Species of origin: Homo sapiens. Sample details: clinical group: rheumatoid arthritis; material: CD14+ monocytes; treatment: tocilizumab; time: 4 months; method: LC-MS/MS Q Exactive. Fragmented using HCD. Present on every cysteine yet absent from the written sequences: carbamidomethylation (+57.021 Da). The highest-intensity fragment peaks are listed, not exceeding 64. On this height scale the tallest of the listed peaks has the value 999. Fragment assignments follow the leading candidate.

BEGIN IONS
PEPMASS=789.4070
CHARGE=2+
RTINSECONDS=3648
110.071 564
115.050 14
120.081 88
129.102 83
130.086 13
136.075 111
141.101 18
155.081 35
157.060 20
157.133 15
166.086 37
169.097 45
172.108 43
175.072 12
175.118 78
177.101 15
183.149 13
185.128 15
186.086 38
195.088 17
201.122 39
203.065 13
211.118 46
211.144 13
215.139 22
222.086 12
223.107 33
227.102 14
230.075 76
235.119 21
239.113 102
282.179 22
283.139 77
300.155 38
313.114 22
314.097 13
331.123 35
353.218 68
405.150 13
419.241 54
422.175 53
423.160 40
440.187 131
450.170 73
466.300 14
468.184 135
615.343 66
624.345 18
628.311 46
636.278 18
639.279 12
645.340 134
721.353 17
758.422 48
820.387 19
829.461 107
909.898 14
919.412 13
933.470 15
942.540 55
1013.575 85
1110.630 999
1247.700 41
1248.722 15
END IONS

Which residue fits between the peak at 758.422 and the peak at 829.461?
The gap is 71.039, which matches alanine (A), residue mass 71.037.

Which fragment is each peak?
110.07 → imm(H)
141.10 → internal PA-CO
157.13 → internal AL-CO
169.10 → internal PA
175.12 → y1
183.15 → internal IP-CO
185.13 → internal AL
211.12 → internal TH-CO
211.14 → internal IP
227.10 → internal PE
230.08 → b2
235.12 → internal HP
239.11 → internal TH
282.18 → internal PAL
313.11 → b3-H2O
314.10 → b3-NH3
331.12 → b3
353.22 → internal PALA
419.24 → y3
440.19 → a4
450.17 → b4-H2O
466.30 → internal PALAI
468.18 → b4
615.34 → y11-H2O^2
624.35 → y11^2
628.31 → y5-NH3
636.28 → b6
645.34 → y5
758.42 → y6
820.39 → b8
829.46 → y7
933.47 → b9
942.54 → y8
1013.58 → y9
1110.63 → y10
1247.70 → y11

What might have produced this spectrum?
NDTHPALAIPELMR
Est. probability: 0.99
Not ruled out: none in contention

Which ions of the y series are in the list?
y1, y3, y5, y6, y7, y8, y9, y10 and y11.

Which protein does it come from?
Glycogen phosphorylase, liver form (PYGL, P06737), residues 339 to 352.

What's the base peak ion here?
You are looking at y10 at m/z 1110.630, which corresponds to the last 10 residues (PALAIPELMR), charge 1+.

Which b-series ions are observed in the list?
b2, b3, b4, b6, b8 and b9.